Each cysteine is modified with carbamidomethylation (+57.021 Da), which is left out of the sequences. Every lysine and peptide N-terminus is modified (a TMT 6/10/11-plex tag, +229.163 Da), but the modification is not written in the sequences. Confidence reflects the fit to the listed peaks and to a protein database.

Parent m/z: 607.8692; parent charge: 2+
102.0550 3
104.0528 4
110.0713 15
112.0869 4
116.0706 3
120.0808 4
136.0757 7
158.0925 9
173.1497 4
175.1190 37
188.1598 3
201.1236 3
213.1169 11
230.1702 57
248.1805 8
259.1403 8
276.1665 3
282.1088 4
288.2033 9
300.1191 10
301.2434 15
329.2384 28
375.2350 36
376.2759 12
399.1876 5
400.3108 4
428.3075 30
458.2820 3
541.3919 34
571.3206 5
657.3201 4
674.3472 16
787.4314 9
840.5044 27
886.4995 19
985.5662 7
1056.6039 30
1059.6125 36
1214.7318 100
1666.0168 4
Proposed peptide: VVLPSDVTR
ID confidence: almost certain, 99%
Calculated monoisotopic mass: 1213.7233 Da
Share of listed intensity explained: 73%
Cleavages seen: 6 of 8
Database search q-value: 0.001
Protein match: Collagen alpha-1(VII) chain (COL7A1, Q02388)
Observed mass: 1213.724 Da
Residues whose order the peaks leave open: P4-D6
Peak labels: 175.1190 is y1 | 276.1665 is y2 | 375.2350 is y3 | 674.3472 is y6 | 787.4314 is y7 | 886.4995 is y8 | 329.2384 is b1 | 428.3075 is b2 | 541.3919 is b3 | 840.5044 is b6 | 158.0925 is y1-17 | 259.1403 is y2-17 | 657.3201 is y6-17 | 301.2434 is a1 | 400.3108 is a2 | 1214.7318 is precursor | 201.1236 is int VT | 282.1088 is int PSD-18 | 300.1191 is int PSD | 399.1876 is int PSDV | 112.0869 is immonium R-17 | 230.1702 is tag ion

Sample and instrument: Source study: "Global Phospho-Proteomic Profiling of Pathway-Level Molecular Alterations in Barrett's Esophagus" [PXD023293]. The biological source of the sample is Homo sapiens. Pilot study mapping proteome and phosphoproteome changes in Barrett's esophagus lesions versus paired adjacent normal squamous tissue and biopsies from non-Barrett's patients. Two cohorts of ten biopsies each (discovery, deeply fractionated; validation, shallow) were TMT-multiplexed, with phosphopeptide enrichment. The proteins had been digested by trypsin. Analysis was carried out on Q Exactive HF-X. Note that fragments of known charge are reported as if singly charged.